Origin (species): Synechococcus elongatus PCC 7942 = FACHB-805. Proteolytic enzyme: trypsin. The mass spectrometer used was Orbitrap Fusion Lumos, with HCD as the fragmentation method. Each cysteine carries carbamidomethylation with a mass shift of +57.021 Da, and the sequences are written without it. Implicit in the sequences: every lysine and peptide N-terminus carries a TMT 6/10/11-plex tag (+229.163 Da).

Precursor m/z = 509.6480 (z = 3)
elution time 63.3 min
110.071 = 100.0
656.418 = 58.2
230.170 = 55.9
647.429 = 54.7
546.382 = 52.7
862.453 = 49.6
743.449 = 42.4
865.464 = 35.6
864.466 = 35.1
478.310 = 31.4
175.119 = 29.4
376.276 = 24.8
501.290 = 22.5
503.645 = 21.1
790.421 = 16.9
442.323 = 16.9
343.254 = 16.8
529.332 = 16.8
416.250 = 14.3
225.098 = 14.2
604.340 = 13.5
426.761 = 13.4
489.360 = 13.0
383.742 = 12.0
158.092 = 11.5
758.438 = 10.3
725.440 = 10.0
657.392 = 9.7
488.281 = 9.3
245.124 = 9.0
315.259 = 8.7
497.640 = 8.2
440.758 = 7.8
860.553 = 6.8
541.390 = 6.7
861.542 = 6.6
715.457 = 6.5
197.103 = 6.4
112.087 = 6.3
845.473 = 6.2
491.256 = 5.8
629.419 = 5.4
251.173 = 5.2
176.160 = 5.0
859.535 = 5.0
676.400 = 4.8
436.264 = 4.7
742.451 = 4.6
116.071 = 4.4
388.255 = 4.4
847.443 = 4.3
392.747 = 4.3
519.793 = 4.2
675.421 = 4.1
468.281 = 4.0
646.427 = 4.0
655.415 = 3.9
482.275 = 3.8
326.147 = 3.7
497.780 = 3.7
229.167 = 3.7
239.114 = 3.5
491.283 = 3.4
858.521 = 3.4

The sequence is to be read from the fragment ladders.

The precursor ion at m/z 509.6480 carries charge 3+, so its neutral mass is 1525.922 Da.

From the C-terminus, the y series, with water plus one proton (19.018) as its origin:
y1 376.276: +357.258 = K(+229.16)
y2 489.360: +113.084 = L/I
y3 546.382: +57.022 = G
y4 647.429: +101.047 = T
From the last y ion up to MH+: 879.50 = a gap (residues unknown)

b ions: N-terminus first, starting mass one proton (1.007):
b1 343.254: +342.247 = L/I with the terminal +229.16
b2 442.323: +99.069 = V
b3 541.390: +99.067 = V
b4 656.418: +115.028 = D
b5 743.449: +87.031 = S

Across the two ladders, b 743.449 to the complement of y 647.429: 137.06 = H

Matched peptide: IVVDSHTGLK. Calculated mass: 1525.923 Da. The steps do not tell L from I, so the letters chosen there are not shown by the ladders.

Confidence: confident, 99%
Peak identities:
* 110.071 = imm. H
* 197.103 = int(SH-CO)
* 225.098 = int(SH)
* 230.170 = whole tag
* 239.114 = int(HT)
* 315.259 = a1
* 326.147 = int(SHT)
* 343.254 = b1
* 376.276 = y1
* 383.742 = y5-H2O++
* 392.747 = y5++
* 436.264 = y6++
* 440.758 = b6++
* 442.323 = b2
* 482.275 = b7-H2O++
* 489.360 = y2
* 491.283 = b7++
* 503.645 = p-H2O+++
* 519.793 = b8++
* 541.390 = b3
* 546.382 = y3
* 629.419 = y4-H2O
* 647.429 = y4
* 656.418 = b4
* 715.457 = a5
* 725.440 = b5-H2O
* 743.449 = b5